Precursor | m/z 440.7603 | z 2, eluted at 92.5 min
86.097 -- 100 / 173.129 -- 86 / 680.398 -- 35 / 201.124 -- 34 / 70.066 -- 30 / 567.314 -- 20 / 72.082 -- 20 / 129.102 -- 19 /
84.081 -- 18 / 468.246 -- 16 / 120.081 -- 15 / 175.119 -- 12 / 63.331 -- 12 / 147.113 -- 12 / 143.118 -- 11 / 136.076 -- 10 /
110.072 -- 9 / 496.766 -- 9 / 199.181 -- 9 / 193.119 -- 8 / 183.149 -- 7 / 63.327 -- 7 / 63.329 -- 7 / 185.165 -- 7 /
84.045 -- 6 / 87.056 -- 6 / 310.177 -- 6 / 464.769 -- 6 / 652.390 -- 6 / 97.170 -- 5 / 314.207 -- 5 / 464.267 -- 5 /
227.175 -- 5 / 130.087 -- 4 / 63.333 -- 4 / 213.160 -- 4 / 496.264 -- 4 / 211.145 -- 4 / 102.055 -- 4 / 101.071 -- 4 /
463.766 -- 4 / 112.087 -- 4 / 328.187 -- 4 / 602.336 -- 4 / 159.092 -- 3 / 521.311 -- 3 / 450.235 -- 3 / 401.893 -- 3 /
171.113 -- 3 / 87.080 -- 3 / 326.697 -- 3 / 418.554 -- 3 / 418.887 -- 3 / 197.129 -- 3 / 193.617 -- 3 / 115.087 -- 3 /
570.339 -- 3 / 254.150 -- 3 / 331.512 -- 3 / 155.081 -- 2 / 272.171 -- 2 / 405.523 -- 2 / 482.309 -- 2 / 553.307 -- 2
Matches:
  SLLVGTYK (prob. 98%)
Calculated mass: 879.5066 Da
Bond coverage: 5 of 7
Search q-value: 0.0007
Precursor neutral mass: 879.506 Da
Peak assignments: 72.082 is Imm-V, 84.081 is Imm-K-NH3, 86.097 is Imm-L/I, 129.102 is y_1-H2O, 130.087 is y_1-NH3, 136.076 is Imm-Y, 147.113 is y_1, 173.129 is a_2, 185.165 is internal LV-CO, 199.181 is internal LL-CO, 201.124 is b_2, 213.160 is internal LV, 227.175 is internal LL, 310.177 is y_2, 314.207 is b_3, 450.235 is y_4-H2O, 468.246 is y_4, 567.314 is y_5, 680.398 is y_6

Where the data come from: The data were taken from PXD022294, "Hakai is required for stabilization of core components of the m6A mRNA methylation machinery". Taxon: Drosophila melanogaster. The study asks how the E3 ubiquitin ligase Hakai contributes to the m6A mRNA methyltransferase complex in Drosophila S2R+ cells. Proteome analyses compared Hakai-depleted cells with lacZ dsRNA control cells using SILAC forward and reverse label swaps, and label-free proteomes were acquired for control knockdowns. Experimental condition: strain: S2R+; material: cells; genotype: control knockdown (lacZ dsRNA). Peptides were generated by digestion with trypsin. Instrument: Q Exactive Plus (fragmentation by HCD).